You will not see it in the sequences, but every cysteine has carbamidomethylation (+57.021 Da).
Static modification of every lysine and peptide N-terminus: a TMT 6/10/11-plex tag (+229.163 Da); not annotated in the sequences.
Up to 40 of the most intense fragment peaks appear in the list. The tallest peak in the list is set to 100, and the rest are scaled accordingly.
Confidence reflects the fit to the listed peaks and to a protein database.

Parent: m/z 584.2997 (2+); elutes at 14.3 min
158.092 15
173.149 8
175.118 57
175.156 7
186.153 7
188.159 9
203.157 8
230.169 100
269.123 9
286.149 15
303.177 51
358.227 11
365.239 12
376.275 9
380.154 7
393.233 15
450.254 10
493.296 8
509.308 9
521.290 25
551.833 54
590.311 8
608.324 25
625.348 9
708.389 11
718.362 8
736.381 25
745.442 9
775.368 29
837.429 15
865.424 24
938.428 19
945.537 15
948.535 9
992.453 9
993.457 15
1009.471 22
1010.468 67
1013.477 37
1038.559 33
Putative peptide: YGASQEQR (99%)
PTMs: only the fixed ones; Formula: C46[13C]4H79N14[15N]O17; Monoisotopic mass: 1166.5883 Da; Error: -2.9 ppm; Share of listed intensity explained: 53%; Bonds covered: 7 of 7; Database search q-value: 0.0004; Protein's organism: Homo sapiens; Neutral mass: 1166.585 Da
Annotated peaks: 158.092 = y1-NH3; 175.118 = y1; 230.169 = tag ion; 286.149 = y2-NH3; 303.177 = y2; 365.239 = a1; 393.233 = b1; 450.254 = b2; 493.296 = a3; 521.290 = b3; 590.311 = b4-H2O; 608.324 = b4; 708.389 = a5; 736.381 = b5; 775.368 = y7; 837.429 = a6; 865.424 = b6

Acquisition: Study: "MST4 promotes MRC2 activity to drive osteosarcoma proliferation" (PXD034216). The sample was sourced from Homo sapiens. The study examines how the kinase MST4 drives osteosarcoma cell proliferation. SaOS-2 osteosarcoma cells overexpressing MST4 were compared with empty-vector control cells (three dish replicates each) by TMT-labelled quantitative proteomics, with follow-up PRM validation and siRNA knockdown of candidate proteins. Recorded for this sample: strain: SaOS-2; material: osteosarcoma cells; tmt mix: MST4 overexpression and empty vector control, three replicates each. The digestion used trypsin. Instrument used: Orbitrap Fusion. Fragmentation used: HCD.